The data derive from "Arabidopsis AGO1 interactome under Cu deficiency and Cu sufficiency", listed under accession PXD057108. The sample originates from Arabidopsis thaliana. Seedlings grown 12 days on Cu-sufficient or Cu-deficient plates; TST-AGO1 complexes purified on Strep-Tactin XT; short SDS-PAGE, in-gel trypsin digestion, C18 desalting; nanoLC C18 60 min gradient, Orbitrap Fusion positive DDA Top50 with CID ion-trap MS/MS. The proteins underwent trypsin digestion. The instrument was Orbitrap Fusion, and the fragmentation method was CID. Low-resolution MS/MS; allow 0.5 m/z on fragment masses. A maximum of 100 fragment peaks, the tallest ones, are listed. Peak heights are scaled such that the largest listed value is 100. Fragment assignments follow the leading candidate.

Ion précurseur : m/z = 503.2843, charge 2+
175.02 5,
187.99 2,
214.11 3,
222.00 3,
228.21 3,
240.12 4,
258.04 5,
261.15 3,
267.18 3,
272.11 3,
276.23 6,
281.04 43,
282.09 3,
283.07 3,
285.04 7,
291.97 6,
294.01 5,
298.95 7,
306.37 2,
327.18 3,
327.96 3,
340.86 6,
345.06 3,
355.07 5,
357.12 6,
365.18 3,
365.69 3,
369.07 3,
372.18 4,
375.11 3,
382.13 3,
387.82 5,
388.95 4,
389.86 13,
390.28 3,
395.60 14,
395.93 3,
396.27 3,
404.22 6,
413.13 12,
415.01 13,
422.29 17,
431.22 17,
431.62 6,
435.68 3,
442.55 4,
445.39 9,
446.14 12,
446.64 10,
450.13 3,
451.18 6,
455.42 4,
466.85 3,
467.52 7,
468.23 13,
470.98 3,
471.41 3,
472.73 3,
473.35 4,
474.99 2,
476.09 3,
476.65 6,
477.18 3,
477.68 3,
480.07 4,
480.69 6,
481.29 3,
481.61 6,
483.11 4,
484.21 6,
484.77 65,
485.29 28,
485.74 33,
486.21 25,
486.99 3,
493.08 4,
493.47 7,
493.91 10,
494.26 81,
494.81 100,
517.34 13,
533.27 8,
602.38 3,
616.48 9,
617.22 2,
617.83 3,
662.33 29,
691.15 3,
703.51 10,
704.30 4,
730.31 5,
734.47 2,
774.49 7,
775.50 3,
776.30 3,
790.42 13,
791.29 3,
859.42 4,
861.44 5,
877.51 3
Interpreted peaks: 276.23 = y2 +EK | 404.22 = y3 +K | 517.34 = y4 +L | 616.48 = y5 +V | 703.51 = y6 +S | 774.49 = y7 +A | 861.44 = y8 +S | 431.22 = y8 2+ | 390.28 = b5 | 602.38 = b7 +VL | 859.42 = b9 +KE | 214.11 = b3-H2O | 372.18 = b5-H2O | 494.26 = p-H2O 2+ | 775.50 = y7 isotope
Possible identities:
1. GSSASVLKEK, high, 99%
Mods: none
Intensity explained: 19%
Bond coverage: 8 of 9
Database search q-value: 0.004